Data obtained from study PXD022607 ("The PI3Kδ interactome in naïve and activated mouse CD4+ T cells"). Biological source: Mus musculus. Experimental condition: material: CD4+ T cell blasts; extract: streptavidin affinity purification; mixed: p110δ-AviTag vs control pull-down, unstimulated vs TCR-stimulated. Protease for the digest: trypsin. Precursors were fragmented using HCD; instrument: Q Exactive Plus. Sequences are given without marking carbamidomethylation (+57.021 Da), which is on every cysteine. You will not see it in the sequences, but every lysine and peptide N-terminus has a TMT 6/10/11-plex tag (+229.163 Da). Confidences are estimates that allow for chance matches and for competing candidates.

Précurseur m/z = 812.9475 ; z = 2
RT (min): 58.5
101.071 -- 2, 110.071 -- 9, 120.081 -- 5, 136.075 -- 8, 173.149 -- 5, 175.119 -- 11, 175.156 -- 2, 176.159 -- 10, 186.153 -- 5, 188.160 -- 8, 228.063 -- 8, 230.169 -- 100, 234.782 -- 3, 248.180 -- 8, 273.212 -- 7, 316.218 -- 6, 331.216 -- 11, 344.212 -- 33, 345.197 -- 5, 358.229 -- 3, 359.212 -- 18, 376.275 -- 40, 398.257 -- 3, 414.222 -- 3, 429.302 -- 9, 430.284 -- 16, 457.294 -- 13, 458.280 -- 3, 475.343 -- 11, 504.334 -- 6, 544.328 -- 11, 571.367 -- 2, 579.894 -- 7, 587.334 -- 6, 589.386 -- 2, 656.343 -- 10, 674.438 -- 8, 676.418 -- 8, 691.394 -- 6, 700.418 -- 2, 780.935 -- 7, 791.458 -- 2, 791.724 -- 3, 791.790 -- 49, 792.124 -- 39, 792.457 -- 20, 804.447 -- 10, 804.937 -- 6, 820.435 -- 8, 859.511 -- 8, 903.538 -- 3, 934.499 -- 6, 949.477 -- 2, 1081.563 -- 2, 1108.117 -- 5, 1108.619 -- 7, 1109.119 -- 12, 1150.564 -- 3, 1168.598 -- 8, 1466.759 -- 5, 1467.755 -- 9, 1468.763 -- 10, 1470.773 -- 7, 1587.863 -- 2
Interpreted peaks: intact tag = 230.169, y1 = 376.275, b1 = 344.212, b2 = 457.294, b3 = 544.328, y2 = 475.343, a2 = 429.302, y4 = 676.418, b5 = 820.435, y8 = 1168.598, b4 = 691.394, a1 = 316.218, y6 = 934.499, immonium F = 120.081, b8 = 1150.564, b6 = 949.477, y3 = 589.386, y7 = 1081.563
Best candidate: NLSFEESNVK
Reliability: secure
Not ruled out: none in contention
Calculated monoisotopic mass: 1623.8874 Da | Precursor mass error: -4.3 ppm | Share of listed intensity explained: 41% | Backbone bonds with an ion: 9 of 9 | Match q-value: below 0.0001 | Protein match: AT-rich interactive domain-containing protein 2 (Arid2, E9Q7E2) | Residues: 295-304 | Protein's organism: Mus musculus